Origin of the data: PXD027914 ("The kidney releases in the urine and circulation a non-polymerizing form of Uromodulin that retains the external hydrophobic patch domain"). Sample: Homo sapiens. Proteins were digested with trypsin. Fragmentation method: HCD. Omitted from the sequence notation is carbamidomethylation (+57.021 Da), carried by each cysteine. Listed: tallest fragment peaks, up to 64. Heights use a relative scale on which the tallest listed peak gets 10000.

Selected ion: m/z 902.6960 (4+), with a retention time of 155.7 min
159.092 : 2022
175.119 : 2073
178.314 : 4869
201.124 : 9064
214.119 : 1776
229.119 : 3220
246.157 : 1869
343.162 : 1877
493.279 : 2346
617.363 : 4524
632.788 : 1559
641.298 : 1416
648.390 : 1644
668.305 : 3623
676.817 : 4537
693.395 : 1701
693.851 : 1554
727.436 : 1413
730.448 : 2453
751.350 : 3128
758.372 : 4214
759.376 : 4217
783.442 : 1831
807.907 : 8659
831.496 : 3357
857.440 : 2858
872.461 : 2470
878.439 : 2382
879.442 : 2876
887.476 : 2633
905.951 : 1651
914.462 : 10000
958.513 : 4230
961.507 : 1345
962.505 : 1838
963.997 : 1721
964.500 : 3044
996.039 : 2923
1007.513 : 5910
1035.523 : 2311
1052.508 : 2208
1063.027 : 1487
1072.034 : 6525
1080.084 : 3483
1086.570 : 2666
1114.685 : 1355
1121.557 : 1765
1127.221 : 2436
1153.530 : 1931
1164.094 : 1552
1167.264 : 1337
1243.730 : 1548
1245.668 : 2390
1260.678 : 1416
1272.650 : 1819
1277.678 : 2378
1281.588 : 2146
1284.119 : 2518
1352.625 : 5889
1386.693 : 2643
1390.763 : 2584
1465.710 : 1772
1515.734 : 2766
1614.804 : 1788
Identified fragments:
| m/z | ion |
|---|---|
| 493.279 | y4 |
| 693.395 | y6 |
| 887.476 | y8 |
| 958.513 | y9 |
| 1086.570 | y10 |
| 1272.650 | y11 |
| 1386.693 | y12 |
| 693.851 | y12++ |
| 1515.734 | y13 |
| 758.372 | y13++ |
| 1614.804 | y14 |
| 807.907 | y14++ |
| 857.440 | y15++ |
| 914.462 | y16++ |
| 963.997 | y17++ |
| 1007.513 | y18++ |
| 1072.034 | y19++ |
| 1164.094 | y21++ |
| 1127.221 | y30+++ |
| 229.119 | b2 |
| 343.162 | b3 |
| 1153.530 | b10 |
| 1281.588 | b11 |
| 641.298 | b11++ |
| 1352.625 | b12 |
| 676.817 | b12++ |
| 1465.710 | b13 |
| 905.951 | y16-NH3++ |
| 1063.027 | y19-H2O++ |
| 632.788 | b11-NH3++ |
| 668.305 | b12-NH3++ |
| 201.124 | a2 |
| 214.119 | int VN |
| 159.092 | W immonium |
| 964.500 | y17++ 13C |
Best hit: DLNDNSPHFLQAIESVNVVENWQAGHSIFQAK
Conf.: 99%
Could also be: none in contention
Mods: none; Formula: C160H239N45O51; Precursor mass error: +1.6 ppm; Cleavages seen: 19 of 31; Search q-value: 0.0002; Species: Homo sapiens; Stretches of unproven order: D1-L2, D4-L10, G25-H26, S27-I28, F29-K32